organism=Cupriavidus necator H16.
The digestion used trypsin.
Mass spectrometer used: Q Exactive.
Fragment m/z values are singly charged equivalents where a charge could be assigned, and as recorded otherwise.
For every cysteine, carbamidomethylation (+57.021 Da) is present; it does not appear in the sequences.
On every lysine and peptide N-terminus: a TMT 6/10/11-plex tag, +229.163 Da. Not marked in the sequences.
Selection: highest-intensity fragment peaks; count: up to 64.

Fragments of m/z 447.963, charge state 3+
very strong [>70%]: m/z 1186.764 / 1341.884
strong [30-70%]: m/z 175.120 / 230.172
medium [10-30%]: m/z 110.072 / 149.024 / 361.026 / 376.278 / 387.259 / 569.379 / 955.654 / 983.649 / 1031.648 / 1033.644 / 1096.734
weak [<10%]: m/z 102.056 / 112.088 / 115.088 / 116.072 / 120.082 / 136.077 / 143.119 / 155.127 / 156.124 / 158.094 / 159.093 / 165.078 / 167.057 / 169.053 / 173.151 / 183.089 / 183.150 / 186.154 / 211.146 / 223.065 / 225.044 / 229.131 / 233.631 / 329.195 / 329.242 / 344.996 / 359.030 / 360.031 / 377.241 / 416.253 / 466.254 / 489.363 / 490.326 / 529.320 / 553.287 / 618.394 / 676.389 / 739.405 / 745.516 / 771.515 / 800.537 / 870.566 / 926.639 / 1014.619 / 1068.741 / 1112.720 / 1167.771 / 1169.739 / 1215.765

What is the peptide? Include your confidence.
WKPIIAR (confidence 0.99)

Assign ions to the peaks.
175.120: y1, 569.379: y5, 926.639: y6, 416.253: b1, 387.259: b2++, 870.566: b3, 983.649: b4, 1096.734: b5, 1167.771: b6, 158.094: y1-NH3, 229.131: y2-NH3, 745.516: a2, 955.654: a4, 1068.741: a5, 1341.884: precursor, 112.088: immonium R-NH3, 159.093: immonium W, 230.172: whole tag